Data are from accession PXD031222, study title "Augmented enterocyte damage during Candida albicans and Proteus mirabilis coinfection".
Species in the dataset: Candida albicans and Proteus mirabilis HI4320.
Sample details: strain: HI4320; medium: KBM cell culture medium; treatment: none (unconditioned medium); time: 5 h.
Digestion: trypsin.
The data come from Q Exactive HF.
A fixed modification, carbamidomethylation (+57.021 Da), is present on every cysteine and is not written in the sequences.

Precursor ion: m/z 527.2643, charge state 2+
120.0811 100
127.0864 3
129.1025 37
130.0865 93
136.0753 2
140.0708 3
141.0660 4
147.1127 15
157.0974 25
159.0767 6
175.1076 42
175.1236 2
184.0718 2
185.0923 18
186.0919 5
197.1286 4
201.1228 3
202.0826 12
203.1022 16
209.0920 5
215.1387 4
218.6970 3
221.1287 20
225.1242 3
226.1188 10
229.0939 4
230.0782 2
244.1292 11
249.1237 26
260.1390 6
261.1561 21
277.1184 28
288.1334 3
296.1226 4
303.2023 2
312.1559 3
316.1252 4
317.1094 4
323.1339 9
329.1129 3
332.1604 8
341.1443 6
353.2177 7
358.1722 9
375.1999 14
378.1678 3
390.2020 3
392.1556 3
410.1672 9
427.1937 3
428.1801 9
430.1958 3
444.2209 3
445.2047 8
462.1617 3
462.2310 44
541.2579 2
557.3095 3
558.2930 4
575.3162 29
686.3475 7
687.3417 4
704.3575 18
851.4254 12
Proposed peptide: TTFEISNNK (0.99)
Mods: none
Calculated mass: 1052.5138 Da
Mass error: +0.2 ppm
Bonds covered: 7 of 8
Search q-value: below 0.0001
Protein match: DNA-directed RNA polymerase subunit beta (rpoB, B4EYU9)
Measured neutral mass: 1052.514 Da
Identified fragments:
| m/z | ion |
|---|---|
| 120.0811 | imm F |
| 129.1025 | y1-H2O |
| 130.0865 | y1-NH3 |
| 147.1127 | y1 |
| 175.1076 | a2 |
| 184.0718 | int(SN-H2O) |
| 185.0923 | b2-H2O |
| 201.1228 | int(IS) |
| 202.0826 | int(SN) |
| 203.1022 | b2 |
| 221.1287 | int(TF-CO) |
| 229.0939 | int(NN) |
| 244.1292 | y2-NH3 |
| 249.1237 | int(TF) |
| 261.1561 | y2 |
| 277.1184 | int(FE) |
| 316.1252 | int(SNN) |
| 332.1604 | b3-H2O |
| 358.1722 | y3-NH3 |
| 375.1999 | y3 |
| 378.1678 | int(TFE) |
| 390.2020 | int(FEI) |
| 444.2209 | y4-H2O |
| 445.2047 | y4-NH3 |
| 462.2310 | y4 |
| 557.3095 | y5-H2O |
| 558.2930 | y5-NH3 |
| 575.3162 | y5 |
| 686.3475 | y6-H2O |
| 704.3575 | y6 |
| 851.4254 | y7 |